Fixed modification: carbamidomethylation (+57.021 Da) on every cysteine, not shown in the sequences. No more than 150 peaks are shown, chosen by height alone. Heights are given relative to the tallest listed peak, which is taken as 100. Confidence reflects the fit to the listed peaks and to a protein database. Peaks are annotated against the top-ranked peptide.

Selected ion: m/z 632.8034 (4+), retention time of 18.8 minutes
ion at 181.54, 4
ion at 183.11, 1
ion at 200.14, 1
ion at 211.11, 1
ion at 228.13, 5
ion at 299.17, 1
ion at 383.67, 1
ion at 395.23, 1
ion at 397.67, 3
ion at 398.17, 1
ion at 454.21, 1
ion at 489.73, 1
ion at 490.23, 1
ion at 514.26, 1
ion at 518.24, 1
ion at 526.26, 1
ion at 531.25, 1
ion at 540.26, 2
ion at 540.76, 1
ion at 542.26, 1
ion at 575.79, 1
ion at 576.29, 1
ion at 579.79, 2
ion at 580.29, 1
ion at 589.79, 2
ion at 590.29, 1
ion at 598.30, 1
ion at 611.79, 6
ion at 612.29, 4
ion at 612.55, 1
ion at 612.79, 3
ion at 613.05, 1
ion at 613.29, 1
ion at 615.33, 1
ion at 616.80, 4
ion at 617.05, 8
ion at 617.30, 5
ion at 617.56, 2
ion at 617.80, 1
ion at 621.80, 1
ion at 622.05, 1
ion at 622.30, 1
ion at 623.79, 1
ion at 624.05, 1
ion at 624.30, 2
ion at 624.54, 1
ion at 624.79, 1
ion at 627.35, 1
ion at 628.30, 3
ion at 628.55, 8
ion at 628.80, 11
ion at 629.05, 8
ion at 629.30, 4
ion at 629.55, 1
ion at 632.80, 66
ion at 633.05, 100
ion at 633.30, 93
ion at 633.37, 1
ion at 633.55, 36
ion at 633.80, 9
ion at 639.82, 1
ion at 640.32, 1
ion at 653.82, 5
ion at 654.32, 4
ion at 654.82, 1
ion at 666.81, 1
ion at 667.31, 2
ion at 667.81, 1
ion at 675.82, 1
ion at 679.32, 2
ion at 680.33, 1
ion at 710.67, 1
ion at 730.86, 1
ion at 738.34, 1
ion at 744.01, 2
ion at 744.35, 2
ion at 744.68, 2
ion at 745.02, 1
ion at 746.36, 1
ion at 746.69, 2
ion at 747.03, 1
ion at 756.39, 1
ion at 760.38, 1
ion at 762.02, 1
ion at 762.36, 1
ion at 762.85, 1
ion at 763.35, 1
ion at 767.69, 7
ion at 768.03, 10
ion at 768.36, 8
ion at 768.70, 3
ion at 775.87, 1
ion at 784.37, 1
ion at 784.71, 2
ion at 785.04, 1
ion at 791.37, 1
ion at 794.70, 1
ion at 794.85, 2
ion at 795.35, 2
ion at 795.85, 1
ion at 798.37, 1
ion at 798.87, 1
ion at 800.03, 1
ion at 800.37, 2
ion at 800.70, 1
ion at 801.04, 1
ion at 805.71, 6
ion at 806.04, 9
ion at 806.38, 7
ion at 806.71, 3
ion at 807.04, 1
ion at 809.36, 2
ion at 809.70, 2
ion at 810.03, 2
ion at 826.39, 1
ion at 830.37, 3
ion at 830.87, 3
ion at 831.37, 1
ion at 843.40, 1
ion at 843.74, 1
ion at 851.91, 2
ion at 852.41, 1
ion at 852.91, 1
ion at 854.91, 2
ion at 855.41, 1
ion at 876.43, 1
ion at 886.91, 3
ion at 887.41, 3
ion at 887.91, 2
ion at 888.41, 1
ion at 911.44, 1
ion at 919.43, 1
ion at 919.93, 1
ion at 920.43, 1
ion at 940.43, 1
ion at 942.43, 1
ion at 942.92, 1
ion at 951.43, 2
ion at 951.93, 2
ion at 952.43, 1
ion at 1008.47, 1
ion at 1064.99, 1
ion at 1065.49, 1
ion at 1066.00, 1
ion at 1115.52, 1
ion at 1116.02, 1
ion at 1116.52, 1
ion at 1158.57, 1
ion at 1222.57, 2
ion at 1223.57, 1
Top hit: no reliable match

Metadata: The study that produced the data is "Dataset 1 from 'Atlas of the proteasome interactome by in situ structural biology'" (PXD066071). The sample analysed here came from Homo sapiens. Experimental condition: treatment: in situ SDA crosslinking with UV; fraction: SEC fraction 6. The proteins were cleaved with trypsin. The mass spectrometer used for acquisition was Orbitrap Eclipse.